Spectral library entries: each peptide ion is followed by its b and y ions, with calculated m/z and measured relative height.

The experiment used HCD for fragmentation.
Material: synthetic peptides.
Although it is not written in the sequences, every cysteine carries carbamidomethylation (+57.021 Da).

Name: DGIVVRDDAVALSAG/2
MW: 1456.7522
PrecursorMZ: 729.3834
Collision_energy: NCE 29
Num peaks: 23
147.076 11 y2
234.108 28 y3
286.140 8 b3
347.193 9 y4
385.208 4 b4
418.230 5 y5
435.719 2 b8^2+
471.238 26 b9^2+
517.298 5 y6
520.772 43 b10^2+
556.291 42 b11^2+
612.833 3 b12^2+
640.378 3 b6
656.349 12 b13^2+
755.405 6 b7
870.432 9 b8
941.469 52 b9
974.490 3 y10
1040.537 81 b10
1073.559 3 y11
1111.574 100 b11
1224.658 35 b12
1311.690 4 b13

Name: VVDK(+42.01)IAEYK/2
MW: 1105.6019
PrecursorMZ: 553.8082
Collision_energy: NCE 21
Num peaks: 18
147.113 8 y1
199.144 65 b2
310.176 21 y2
314.171 8 b3
399.224 2 b7^2+
439.219 14 y3
454.740 19 y7^2+
484.277 12 b4
504.274 18 y8^2+
510.256 24 y4
597.361 11 b5
623.340 17 y5
668.398 8 b6
793.445 8 y6
797.440 7 b7
908.472 100 y7
960.504 4 b8
1007.541 9 y8

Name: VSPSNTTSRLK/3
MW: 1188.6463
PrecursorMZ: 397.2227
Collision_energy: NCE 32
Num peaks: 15
147.113 12 y1
187.108 58 b2
260.197 5 y2
302.692 3 y5^2+
353.216 7 y6^2+
410.238 11 y7^2+
416.298 6 y3
453.754 44 y8^2+
502.280 76 y9^2+
503.330 36 y4
545.796 21 y10^2+
604.378 53 y5
705.425 53 y6
819.468 63 y7
906.500 100 y8

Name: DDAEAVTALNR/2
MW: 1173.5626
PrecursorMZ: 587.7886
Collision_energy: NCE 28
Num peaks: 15
175.119 3 y1
231.061 30 b2
289.162 9 y2
302.098 34 b3
402.246 14 y3
431.141 23 b4
473.283 24 y4
502.178 31 b5
574.331 100 y5
601.246 9 b6
673.399 70 y6
702.294 3 b7
744.436 78 y7
873.479 26 y8
944.516 8 y9

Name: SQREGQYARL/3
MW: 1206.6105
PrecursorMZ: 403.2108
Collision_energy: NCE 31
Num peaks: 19
132.102 3 y1
186.603 3 b3^2+
216.098 9 b2
261.655 6 y4^2+
279.635 10 b5^2+
288.203 14 y2
343.664 3 b6^2+
359.240 71 y3
372.199 7 b3
496.767 62 y8^2+
501.242 5 b4
522.303 100 y4
538.765 3 b9^2+
558.263 25 b5
560.797 33 y9^2+
650.362 8 y5
686.322 21 b6
707.383 6 y6
836.426 3 y7

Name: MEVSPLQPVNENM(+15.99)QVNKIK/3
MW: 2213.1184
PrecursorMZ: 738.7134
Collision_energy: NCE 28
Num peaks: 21
147.113 7 y1
261.090 100 b2
360.159 22 b3
388.292 3 y3
447.191 12 b4
502.335 8 y4
544.244 4 b5
601.403 3 y5
617.316 5 y10^2+
657.328 4 b6
715.377 53 y12^2+
779.406 12 y13^2+
785.386 5 b7
835.948 5 y14^2+
884.475 78 y15^2+
927.991 46 y16^2+
977.525 20 y17^2+
990.540 7 y8
1119.583 6 y9
1233.626 13 y10
1429.747 53 y12

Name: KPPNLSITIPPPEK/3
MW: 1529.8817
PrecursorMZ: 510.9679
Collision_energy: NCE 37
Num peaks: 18
147.113 6 y1
226.155 3 b2
235.634 4 y4^2+
276.155 5 y2
284.160 23 y5^2+
319.187 2 b6^2+
373.208 30 y3
426.253 3 b8^2+
437.251 5 b4
470.261 80 y4
550.335 9 b5
567.314 100 y5
637.367 17 b6
680.398 3 y6
750.451 12 b7
781.445 2 y7
851.499 20 b8
964.583 2 b9